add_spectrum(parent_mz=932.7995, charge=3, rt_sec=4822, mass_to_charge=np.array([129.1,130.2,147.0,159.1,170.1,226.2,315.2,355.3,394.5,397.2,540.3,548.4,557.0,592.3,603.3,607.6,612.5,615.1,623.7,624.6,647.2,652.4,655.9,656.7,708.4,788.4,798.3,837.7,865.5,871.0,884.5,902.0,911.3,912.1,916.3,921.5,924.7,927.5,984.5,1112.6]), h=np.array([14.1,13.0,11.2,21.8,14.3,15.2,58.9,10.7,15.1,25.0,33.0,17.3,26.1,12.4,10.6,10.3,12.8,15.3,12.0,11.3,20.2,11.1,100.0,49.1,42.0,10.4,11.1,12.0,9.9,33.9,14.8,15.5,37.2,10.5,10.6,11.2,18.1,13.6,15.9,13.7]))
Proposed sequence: WPLTSTDDLTAGLDPTQM(+15.99)EPAPKPAK (99%)
PTMs: oxidation on M18 | Precursor error: +2.8 ppm | Cleavages seen: 13 of 25 | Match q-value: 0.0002 | Measured neutral mass: 2795.377 Da
Labelled peaks: 147.0 [y1] | 315.2 [y3] | 540.3 [y5] | 708.4 [y7] | 984.5 [y9] | 1112.6 [y10] | 607.6 [y11++] | 655.9 [y12++] | 798.3 [y15++] | 884.5 [y17++] | 871.0 [y25+++] | 397.2 [b3] | 916.3 [b8] | 129.1 [y1-H2O] | 159.1 [immonium W]

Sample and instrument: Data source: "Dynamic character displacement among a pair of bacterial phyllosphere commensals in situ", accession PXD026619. Species in the dataset: Rhizobium sp. Leaf68 and Sphingomonas sp. Leaf257. The digest was prepared with trypsin. MS/MS on Orbitrap Fusion, fragmentation by HCD. Low-resolution MS/MS; allow 0.5 m/z on fragment masses.